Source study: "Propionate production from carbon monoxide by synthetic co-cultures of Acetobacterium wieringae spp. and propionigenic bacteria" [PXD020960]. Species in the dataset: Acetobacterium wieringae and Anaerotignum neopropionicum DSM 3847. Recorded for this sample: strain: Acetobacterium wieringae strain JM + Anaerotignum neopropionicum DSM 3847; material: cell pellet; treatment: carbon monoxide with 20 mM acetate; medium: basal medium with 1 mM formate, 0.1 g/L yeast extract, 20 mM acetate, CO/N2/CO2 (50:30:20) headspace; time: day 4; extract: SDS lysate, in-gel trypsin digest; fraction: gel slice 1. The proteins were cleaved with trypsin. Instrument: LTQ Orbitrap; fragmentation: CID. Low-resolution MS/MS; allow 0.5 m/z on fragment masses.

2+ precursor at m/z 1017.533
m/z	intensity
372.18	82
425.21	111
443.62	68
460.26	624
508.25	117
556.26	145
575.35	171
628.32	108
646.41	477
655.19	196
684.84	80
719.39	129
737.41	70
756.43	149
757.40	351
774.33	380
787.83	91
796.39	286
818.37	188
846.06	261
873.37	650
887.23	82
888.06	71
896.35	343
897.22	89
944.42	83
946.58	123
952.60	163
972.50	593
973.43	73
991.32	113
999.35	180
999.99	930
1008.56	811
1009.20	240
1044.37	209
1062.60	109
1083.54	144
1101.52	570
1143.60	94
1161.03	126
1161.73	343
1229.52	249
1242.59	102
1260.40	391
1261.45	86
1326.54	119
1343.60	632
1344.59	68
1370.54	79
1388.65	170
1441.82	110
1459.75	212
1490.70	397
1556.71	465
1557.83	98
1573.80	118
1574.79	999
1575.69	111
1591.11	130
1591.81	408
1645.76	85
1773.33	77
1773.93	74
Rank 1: ELTVTFNKEVVQADAQNK (99%)
Mods: none; Formula: C88H144N24O31; Calculated mass: 2033.0429 Da; Precursor neutral mass: 2033.051 Da; Residues the ladder does not order: E1-L2, Q16-K18
Assigned peaks:
  372.18 y3-NH3
  425.21 b4-H2O
  460.26 y4
  575.35 y5
  628.32 y6-H2O
  646.41 y6
  756.43 y7-H2O
  774.33 y7
  796.39 y14(2+)
  846.06 y15(2+)
  873.37 y8
  896.35 y16(2+)
  972.50 y9
  973.43 y9 M+1
  1008.56 prec-H2O(2+)
  1062.60 b9
  1083.54 y10-H2O
  1101.52 y10
  1143.60 b10-H2O
  1161.73 b10
  1229.52 y11
  1242.59 b11-H2O
  1343.60 y12
  1344.59 y12 M+1
  1370.54 b12-H2O
  1388.65 b12
  1441.82 b13-H2O
  1459.75 b13
  1490.70 y13
  1556.71 b14-H2O
  1557.83 b14-H2O M+1
  1573.80 y14-H2O
  1574.79 b14
  1575.69 b14 M+1
  1591.81 y14
  1645.76 b15